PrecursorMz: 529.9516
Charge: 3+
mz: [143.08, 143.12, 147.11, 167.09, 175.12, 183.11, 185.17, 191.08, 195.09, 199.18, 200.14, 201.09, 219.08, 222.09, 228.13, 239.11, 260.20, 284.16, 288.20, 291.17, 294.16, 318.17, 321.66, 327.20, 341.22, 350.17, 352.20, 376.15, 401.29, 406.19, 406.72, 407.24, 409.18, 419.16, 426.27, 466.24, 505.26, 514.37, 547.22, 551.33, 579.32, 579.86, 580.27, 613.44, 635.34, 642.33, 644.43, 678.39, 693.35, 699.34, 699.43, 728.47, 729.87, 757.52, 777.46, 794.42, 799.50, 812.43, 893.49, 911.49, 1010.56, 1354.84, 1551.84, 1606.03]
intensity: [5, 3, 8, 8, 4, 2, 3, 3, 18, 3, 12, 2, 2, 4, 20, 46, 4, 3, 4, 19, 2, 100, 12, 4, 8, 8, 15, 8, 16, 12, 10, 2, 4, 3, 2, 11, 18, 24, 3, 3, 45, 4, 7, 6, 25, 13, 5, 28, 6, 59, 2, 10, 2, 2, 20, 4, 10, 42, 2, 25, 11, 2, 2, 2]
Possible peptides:
  SMAEQIEADVILLR	fairly high, 90%
Modifications: none | Mass error: -0.5 ppm | Matched intensity: 11% | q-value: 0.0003 | Source protein: GTP-binding protein 1 (Gtpbp1, O08582) | Location: 122-135 | Precursor neutral mass: 1586.833 Da | Stretches of unproven order: S1-M2, A3-E4, I6-E7
Fragment ions: 175.12 (y1), 191.08 (a2), 219.08 (b2), 288.20 (y2), 401.29 (y3), 419.16 (b4), 514.37 (y4), 547.22 (b5), 613.44 (y5), 728.47 (y6), 799.50 (y7)

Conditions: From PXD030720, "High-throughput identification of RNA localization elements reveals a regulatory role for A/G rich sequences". The specimen is from Mus musculus. Conditions of this sample: material: RNA pull-down eluate from differentiated neuronal cell lysate; extract: desthiobiotinylated RNA affinity purification. The proteins underwent trypsin digestion. These spectra were measured on Q Exactive HF. The peak lists were processed by MaxQuant, which moves fragments of known charge to their 1+ m/z.